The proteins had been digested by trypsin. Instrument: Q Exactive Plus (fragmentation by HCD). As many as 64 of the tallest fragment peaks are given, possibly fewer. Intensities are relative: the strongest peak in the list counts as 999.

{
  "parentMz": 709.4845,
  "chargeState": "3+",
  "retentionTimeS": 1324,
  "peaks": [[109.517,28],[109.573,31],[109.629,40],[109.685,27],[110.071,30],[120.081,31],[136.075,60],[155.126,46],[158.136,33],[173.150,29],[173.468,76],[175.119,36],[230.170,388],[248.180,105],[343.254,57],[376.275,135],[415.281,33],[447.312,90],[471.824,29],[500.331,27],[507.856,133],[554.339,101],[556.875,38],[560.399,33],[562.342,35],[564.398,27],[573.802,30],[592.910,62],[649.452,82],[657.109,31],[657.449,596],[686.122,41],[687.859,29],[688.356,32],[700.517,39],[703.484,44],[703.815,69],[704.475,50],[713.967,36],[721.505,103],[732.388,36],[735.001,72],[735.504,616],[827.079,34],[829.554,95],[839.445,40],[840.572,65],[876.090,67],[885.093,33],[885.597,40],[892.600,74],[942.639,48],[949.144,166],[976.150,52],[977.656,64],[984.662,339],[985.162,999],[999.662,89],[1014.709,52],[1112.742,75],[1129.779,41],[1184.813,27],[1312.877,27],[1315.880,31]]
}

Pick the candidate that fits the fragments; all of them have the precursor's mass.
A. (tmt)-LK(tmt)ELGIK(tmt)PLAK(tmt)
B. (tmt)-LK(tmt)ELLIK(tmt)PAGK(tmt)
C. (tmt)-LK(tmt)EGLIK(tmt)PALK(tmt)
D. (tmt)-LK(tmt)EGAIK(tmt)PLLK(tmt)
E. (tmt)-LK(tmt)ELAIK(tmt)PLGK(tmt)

Option A, (tmt)-LK(tmt)ELGIK(tmt)PLAK(tmt). Matched b and y ions: 25 for A, 13 for B, 19 for C, 9 for D and 13 for E.

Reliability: 99%
Fragment ions: {"230.170": "tag ion", "343.254": "b(1)", "376.275": "y(1)", "415.281": "b(3) 2+", "447.312": "y(2)", "471.824": "b(4) 2+", "500.331": "b(5) 2+", "507.856": "y(5) 2+", "556.875": "b(6) 2+", "560.399": "y(3)", "564.398": "y(6) 2+", "592.910": "y(7) 2+", "649.452": "y(8) 2+", "657.449": "y(4)", "700.517": "b(2)", "703.484": "precursor-H2O 3+", "703.815": "precursor-NH3 3+", "713.967": "y(9) 2+", "735.504": "b(7) 2+", "829.554": "b(3)", "840.572": "b(9) 2+", "876.090": "b(10) 2+", "892.600": "y(10) 2+", "942.639": "b(4)", "999.662": "b(5)", "1014.709": "y(5)", "1112.742": "b(6)", "1184.813": "y(7)"}